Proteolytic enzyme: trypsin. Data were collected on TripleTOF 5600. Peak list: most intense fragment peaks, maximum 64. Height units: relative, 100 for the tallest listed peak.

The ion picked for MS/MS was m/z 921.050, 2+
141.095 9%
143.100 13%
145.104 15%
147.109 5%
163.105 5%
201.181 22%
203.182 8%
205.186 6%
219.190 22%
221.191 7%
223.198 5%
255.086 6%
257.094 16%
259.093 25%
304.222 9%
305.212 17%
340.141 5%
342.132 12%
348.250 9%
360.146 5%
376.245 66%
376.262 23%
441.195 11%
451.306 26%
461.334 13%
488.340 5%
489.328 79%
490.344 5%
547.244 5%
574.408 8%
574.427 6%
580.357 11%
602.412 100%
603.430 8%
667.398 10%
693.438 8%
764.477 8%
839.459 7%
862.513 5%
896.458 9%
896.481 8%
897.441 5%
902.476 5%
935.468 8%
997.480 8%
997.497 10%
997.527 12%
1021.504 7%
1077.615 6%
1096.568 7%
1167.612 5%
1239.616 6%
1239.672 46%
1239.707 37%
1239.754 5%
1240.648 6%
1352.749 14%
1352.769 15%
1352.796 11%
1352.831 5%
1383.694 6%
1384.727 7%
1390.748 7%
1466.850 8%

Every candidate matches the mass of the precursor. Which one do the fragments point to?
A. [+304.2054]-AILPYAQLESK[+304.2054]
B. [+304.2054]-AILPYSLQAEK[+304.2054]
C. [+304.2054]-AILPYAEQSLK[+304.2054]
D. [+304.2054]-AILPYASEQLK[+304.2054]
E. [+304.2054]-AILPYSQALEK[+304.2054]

Select E ([+304.2054]-AILPYSQALEK[+304.2054]).

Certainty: near certain
Marked peaks:
| m/z | ion |
|---|---|
| 305.212 | whole tag |
| 348.250 | a1 |
| 376.245 | b1 |
| 451.306 | y1 |
| 461.334 | a2 |
| 489.328 | b2 |
| 547.244 | internal-PYSQA |
| 574.427 | a3 |
| 580.357 | y2 |
| 602.412 | b3 |
| 693.438 | y3 |
| 764.477 | y4 |
| 862.513 | b5 |
| 1077.615 | b7 |
| 1239.672 | y8 |
| 1352.769 | y9 |